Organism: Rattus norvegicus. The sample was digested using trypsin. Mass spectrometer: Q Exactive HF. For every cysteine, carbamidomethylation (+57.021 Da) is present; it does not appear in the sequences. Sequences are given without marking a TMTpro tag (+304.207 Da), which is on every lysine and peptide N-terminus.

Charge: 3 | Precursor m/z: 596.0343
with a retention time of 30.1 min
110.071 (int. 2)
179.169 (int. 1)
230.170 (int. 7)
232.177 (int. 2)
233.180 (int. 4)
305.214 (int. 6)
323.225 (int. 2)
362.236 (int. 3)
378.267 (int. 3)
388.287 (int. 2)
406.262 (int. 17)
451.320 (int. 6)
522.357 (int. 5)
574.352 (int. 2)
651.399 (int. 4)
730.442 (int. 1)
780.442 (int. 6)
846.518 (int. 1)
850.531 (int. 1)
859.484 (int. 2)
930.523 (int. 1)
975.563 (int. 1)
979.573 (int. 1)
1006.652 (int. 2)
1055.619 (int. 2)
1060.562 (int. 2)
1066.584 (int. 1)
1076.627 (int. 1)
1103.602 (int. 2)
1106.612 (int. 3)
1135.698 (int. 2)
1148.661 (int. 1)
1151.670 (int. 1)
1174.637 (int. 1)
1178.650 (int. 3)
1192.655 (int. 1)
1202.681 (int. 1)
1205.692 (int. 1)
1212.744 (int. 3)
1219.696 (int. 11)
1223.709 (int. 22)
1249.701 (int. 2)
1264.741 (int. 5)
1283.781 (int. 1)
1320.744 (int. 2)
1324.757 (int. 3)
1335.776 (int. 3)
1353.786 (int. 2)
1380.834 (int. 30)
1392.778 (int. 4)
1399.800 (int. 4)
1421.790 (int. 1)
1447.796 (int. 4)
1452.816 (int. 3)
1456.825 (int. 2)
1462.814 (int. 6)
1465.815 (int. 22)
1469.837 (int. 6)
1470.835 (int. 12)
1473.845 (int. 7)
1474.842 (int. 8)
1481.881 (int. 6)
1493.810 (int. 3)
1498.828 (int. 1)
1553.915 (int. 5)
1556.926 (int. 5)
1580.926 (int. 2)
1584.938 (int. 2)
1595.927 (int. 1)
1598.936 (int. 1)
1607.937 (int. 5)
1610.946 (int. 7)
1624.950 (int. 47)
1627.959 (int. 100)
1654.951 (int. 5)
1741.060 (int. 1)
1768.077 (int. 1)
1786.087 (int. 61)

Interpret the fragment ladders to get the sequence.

The 3+ precursor at m/z 596.0343 corresponds to a neutral mass of 1785.081 Da.

Reading from the C-terminal end, the y series starts at water plus a proton (19.018):
y1 451.320: +432.302 = K(+304.21)
y2 522.357: +71.037 = A
y3 651.399: +129.042 = E
y4 780.442: +129.043 = E
y5 1212.744: +432.302 = K(+304.21)
y6 1283.781: +71.037 = A
y7 1380.834: +97.053 = P
Final y -> MH+: 405.25 = T with the terminal +304.21

We read the b series from the N-terminus, starting from a proton (1.007):
b1 406.262: +405.255 = T with the terminal +304.21
b3 574.352: +168.090 = a gap consistent with A + P
b4 1006.652: +432.300 = K(+304.21)
b5 1135.698: +129.046 = E
b6 1264.741: +129.043 = E
b7 1335.776: +71.035 = A
Going from the last b ion to the whole peptide (MH+ minus water): 432.30 = K(+304.21)

Sequence matched: TPAKEEAK (theoretical mass 1785.082 Da).

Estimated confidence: secure
Fragment annotation: 451.320 y1, 522.357 y2, 651.399 y3, 780.442 y4, 1212.744 y5, 1283.781 y6, 1380.834 y7, 406.262 b1, 574.352 b3, 1006.652 b4, 1135.698 b5, 1264.741 b6, 1335.776 b7, 378.267 a1, 1786.087 parent, 305.214 intact tag